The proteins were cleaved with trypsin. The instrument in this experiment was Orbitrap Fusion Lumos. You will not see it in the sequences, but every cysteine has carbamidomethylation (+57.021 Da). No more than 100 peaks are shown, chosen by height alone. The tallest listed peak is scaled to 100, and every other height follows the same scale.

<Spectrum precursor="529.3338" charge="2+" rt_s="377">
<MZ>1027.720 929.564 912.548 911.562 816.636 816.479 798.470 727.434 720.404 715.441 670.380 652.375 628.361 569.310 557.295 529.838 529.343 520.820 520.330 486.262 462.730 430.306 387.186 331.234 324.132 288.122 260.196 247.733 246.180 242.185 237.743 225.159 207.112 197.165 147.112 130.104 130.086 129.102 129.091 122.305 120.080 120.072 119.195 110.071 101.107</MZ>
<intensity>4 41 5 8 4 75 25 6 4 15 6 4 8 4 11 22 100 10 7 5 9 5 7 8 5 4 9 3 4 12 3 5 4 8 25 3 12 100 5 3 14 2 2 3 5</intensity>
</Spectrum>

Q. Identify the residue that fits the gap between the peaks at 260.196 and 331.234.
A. Observed difference: 71.038. Matching residue: alanine (A). Residue mass: 71.037.

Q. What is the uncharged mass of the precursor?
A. Subtract 1.00728 from the m/z and multiply the result by 2: 1056.653 Da.

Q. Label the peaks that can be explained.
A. y1 147.112, y2 260.196, y3 331.234, y8 816.479, y9 929.564, b2 242.185, b7 727.434, b8 798.470, b9 911.562, y1-H2O 129.102, y1-NH3 130.086, b2-NH3 225.159, a1 101.107, precursor-H2O++ 520.330, precursor-NH3++ 520.820, y1-H2O 13C 130.104

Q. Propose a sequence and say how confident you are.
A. KLAALTEALK (0.95)

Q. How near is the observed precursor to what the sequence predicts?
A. theoretical_mz=529.3344; error=-1.2 ppm.

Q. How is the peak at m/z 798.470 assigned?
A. Assignment for m/z 798.470: b8, i.e. the first 8 residues (KLAALTEA), charge 1+.